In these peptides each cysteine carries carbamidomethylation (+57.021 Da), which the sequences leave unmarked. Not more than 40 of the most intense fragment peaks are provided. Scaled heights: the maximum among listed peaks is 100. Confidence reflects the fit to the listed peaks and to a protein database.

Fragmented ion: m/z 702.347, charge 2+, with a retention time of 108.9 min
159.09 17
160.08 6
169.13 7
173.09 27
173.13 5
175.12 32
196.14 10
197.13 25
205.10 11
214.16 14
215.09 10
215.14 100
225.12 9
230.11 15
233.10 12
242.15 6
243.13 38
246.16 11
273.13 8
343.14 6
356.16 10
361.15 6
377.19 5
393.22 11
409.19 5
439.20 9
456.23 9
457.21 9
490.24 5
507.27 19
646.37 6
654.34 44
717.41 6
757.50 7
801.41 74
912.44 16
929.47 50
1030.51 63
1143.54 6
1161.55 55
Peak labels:
175.12 y1
205.10 int. MT-CO
214.16 a2
215.09 int. MT-H2O
225.12 b2-NH3
230.11 int. TQ
233.10 int. MT
242.15 b2
246.16 y2
343.14 int. MTQ-H2O
356.16 b3-NH3
361.15 int. MTQ
393.22 y3
409.19 int. FFN
456.23 b4-H2O
457.21 b4-NH3
490.24 y4-NH3
507.27 y4
654.34 y5
801.41 y6
912.44 y7-NH3
929.47 y7
1030.51 y8
1143.54 y9-H2O
1161.55 y9
Potential peptides:
1) QIMTQFFNFAR isolated at M+1 | 60%
2) Q(+0.98)IMTQFFNFAR | 30%
Observed mass: 1402.679 Da (M+1 peak)

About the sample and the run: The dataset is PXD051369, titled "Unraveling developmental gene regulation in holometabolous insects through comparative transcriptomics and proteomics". Sample origin: Bombyx mori. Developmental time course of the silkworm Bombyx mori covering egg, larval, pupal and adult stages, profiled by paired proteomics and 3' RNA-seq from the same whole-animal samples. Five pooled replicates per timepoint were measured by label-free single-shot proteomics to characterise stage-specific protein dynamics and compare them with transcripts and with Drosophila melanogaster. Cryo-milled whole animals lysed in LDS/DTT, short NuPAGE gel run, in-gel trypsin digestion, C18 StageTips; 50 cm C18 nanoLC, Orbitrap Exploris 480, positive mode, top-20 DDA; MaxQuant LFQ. The sample: material: whole animal; time: egg, freshly laid (white); stage: egg. Proteins were cut into peptides with trypsin. How were the spectra acquired? On Orbitrap Exploris 480, using HCD.